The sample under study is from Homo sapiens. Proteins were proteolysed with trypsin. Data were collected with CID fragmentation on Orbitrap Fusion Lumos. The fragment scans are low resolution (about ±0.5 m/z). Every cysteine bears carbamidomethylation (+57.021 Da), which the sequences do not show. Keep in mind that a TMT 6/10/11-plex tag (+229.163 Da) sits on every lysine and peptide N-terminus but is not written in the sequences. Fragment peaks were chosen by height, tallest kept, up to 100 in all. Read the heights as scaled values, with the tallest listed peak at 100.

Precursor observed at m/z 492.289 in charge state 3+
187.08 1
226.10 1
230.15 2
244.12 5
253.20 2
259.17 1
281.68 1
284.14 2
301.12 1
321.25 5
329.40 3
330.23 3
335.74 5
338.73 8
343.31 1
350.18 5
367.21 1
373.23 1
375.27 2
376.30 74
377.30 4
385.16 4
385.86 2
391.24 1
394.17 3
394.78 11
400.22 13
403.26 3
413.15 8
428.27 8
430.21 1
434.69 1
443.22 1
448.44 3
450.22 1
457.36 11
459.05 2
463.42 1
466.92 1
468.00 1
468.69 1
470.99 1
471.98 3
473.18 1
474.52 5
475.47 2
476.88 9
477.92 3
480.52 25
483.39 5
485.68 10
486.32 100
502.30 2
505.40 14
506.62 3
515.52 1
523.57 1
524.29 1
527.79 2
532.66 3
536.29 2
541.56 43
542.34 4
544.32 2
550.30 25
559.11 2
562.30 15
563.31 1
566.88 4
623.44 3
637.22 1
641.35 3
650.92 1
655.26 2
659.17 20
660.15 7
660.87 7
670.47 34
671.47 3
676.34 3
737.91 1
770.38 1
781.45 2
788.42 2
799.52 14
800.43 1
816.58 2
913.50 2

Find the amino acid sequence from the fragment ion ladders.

The precursor is at m/z 492.289, its charge is 3+, and its neutral mass is 1473.845 Da.

y ladder (C-terminus first), start = water + proton (19.018):
y1 376.30: +357.28 = K(+229.16)
y2 505.40: +129.10 = E
y3 562.30: +56.90 = G
y4 676.34: +114.04 = N
Gap from the last y ion to MH+: 798.51 = an unread stretch

For the b series, read from the N-terminus and start from a proton (1.007):
b1 329.40: +328.39 = V with the terminal +229.16
b2 428.27: +98.87 = V
b4 670.47: +242.20 = a gap that could be E + L/I, or N + Q
b5 799.52: +129.05 = E
b6 913.50: +113.98 = N
End of the b ladder to MH+ - H2O: 543.34 = a gap that could be K(+229.16) + W

Combined: VV{242.20}ENGEK. These steps give only the mass of each gap.

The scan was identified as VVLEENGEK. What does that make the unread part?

242.20 Da is LE, whose residues add up to 242.127.
Total: 1473.844 Da calculated, 1473.845 Da from the precursor.

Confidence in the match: 0.99
Peak labels:
m/z 376.30: y1
m/z 541.56: b3 or b8-H2O 2+
m/z 670.47: b4
m/z 550.30: b8 2+
m/z 562.30: y3
m/z 799.52: b5
m/z 505.40: y2
m/z 400.22: b5 2+ or a2
m/z 457.36: b6 2+
m/z 485.68: b7 2+
m/z 476.88: b7-H2O 2+
m/z 338.73: y4 2+
m/z 428.27: b2
m/z 335.74: b4 2+
m/z 377.30: y1 M+1
m/z 403.26: y5 2+
m/z 671.47: b4 M+1
m/z 676.34: y4
m/z 329.40: b1
m/z 913.50: b6
m/z 544.32: y3-H2O
m/z 800.43: b5 M+1
m/z 563.31: y3 M+1